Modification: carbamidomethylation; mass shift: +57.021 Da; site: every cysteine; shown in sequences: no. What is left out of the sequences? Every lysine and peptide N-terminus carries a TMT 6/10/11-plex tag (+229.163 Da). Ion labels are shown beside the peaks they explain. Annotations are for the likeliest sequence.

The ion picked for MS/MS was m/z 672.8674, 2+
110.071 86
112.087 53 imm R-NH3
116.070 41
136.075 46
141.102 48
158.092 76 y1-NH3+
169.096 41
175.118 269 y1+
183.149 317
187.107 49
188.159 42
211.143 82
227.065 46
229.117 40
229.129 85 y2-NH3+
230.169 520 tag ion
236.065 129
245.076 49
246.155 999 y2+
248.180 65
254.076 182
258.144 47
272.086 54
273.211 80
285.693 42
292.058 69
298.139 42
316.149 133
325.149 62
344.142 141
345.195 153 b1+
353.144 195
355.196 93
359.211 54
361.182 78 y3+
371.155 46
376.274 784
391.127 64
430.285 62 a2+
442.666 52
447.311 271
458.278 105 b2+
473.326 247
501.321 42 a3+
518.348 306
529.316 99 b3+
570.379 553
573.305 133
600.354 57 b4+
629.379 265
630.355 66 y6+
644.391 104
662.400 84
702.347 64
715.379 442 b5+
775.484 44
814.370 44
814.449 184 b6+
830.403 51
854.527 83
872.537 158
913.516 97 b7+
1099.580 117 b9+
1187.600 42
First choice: DLAADVVADAR - very strong
Chemical formula: C54[13C]4H98N15[15N]O20
Explained intensity: 38%
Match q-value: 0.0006
Source protein: Pyruvate kinase (CHLRE_05g234700v5, A0A2K3DST4)
Species: Chlamydomonas reinhardtii

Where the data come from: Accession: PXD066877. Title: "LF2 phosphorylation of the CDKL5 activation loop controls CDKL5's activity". The sample derives from Chlamydomonas reinhardtii. The sample: method: TMT 6-plex, Q Exactive Plus. Digest: trypsin. The fragmentation method was HCD.